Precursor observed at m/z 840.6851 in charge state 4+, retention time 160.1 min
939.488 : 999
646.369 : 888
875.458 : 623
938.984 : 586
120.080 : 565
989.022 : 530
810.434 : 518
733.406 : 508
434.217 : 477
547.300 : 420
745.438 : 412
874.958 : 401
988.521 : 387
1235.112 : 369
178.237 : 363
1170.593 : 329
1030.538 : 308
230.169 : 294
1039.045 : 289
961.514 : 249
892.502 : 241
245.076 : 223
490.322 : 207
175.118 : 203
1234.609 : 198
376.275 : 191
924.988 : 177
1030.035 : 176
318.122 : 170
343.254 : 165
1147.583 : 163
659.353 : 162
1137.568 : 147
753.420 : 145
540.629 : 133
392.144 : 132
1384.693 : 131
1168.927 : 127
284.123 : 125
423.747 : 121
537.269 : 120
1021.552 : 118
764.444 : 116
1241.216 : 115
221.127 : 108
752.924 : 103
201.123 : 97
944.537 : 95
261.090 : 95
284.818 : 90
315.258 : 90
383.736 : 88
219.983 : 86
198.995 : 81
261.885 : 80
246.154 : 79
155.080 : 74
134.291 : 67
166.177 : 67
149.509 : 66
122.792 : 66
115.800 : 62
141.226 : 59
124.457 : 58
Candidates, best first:
* (+229.16)-IFQDLDADK(+229.16)DEQVTFDEFVVLVC(+57.02)R, 99%
Modifications: a TMT 6/10/11-plex tag on the N-terminus, a TMT 6/10/11-plex tag on K9 and carbamidomethylation on C23
Chemical formula: C145[13C]8H237N33[15N]2O47S
Error: -1.4 ppm
Bonds covered: 18 of 23
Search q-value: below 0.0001
Protein match: S100A12 (E3UTY8)
Taxon: Felis catus
Neutral mass: 3358.711 Da
Stretches of unproven order: Q3-D4, L5-D6, A7-D8, F15-D16, V22-C23
Ions assigned:
y1: 175.118
y3: 434.217
y4: 547.300
y5: 646.369
y6: 745.438
y7: 892.502
y8: 1021.552
y11: 1384.693
b1: 343.254
b2: 490.322
b4: 733.406
b6: 961.514
b8: 1147.583
b9²⁺: 752.924
b10²⁺: 810.434
b11²⁺: 874.958
b12²⁺: 938.984
b13²⁺: 988.521
b14²⁺: 1039.045
b17²⁺: 1234.609
y2-NH3: 318.122
b14-H2O²⁺: 1030.035
b14-NH3²⁺: 1030.538
a1: 315.258
int(VT): 201.123
int(DE): 245.076
int(FDE): 392.144
int(DADK(+229.16)): 659.353
immonium F: 120.080
intact tag: 230.169
b9²⁺ iso1: 753.420
b11²⁺ iso1: 875.458
b12²⁺ iso1: 939.488
b13²⁺ iso1: 989.022
b17²⁺ iso1: 1235.112

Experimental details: The sample was taken from Felis catus. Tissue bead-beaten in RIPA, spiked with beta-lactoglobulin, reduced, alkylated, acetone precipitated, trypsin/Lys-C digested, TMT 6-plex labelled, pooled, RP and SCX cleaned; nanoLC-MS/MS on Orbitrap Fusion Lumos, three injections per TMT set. Recorded for this sample: material: kidney cortex. The proteins were cleaved with trypsin. The peptides were measured on Orbitrap Fusion Lumos.